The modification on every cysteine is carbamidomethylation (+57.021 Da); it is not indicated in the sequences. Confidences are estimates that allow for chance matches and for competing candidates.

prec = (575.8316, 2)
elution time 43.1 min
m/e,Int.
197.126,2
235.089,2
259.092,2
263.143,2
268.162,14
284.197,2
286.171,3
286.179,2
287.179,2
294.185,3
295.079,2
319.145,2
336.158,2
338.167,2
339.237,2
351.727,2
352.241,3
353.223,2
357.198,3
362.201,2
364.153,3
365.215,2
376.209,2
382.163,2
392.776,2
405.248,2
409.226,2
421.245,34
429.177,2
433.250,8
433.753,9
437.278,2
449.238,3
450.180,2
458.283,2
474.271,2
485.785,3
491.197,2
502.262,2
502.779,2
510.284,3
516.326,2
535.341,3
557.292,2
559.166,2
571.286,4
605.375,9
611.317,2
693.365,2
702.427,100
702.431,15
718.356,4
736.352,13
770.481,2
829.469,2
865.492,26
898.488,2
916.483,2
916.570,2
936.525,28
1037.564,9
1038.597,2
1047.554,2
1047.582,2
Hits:
#1 LTAYPAIVFR: high
Mods: none
Elemental formula: C56H87N13O13
Theoretical neutral mass: 1149.6546 Da
Mass error: -5.2 ppm
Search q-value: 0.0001
From protein: Ribosome hibernation promoting factor (hpf, A0A0H3CE34)
Residues: 163-172
Specificity: one end was not made by the enzyme
Order taken from the database: A6-V8, F9-R10
Fragment ions: y5 (605.375) | y6 (702.431) | y7 (865.492) | y7++ (433.250) | y8 (936.525) | y9 (1037.564) | b3 (286.179) | b4 (449.238) | b8 (829.469) | y4-H2O (516.326) | y9-H2O++ (510.284) | b2-H2O (197.126) | b3-H2O (268.162) | a4 (421.245) | AIV internal (284.197)

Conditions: Taxon: Caulobacter vibrioides NA1000. Sample details: strain: NA1000; medium: PYE. Digestion was done with trypsin. Which instrument? timsTOF Pro.